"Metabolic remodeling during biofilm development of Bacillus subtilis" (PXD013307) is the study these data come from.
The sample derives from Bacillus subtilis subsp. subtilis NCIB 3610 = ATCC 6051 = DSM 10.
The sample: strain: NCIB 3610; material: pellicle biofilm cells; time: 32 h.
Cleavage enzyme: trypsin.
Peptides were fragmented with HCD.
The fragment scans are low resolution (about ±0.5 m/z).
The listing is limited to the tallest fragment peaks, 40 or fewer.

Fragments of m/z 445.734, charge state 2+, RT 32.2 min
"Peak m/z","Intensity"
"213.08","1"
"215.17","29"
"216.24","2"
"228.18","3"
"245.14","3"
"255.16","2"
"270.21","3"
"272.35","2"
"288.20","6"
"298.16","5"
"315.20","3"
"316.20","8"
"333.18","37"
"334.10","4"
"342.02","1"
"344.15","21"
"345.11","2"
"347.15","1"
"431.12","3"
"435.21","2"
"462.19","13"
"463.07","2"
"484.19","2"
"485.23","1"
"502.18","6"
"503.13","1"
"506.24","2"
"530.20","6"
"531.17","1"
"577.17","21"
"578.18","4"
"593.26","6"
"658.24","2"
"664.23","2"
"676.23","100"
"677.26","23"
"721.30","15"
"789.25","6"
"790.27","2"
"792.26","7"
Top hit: TIVDEWK (confidence 0.99)
Calculated mass: 889.4545 Da
Matched intensity: 71%
Bond coverage: 5 of 6
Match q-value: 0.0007
From protein: Fe(3+)-citrate-binding protein YfmC (yfmC, O34348)
Taxon: Bacillus subtilis
Order taken from the database: W6-K7
Fragment annotation:
333.18: y2
462.19: y3
577.17: y4
676.23: y5
789.25: y6
215.17: b2
315.20: y2-H2O
316.20: y2-NH3
530.20: a5
463.07: y3 isotope
578.18: y4 isotope
677.26: y5 isotope
790.27: y6 isotope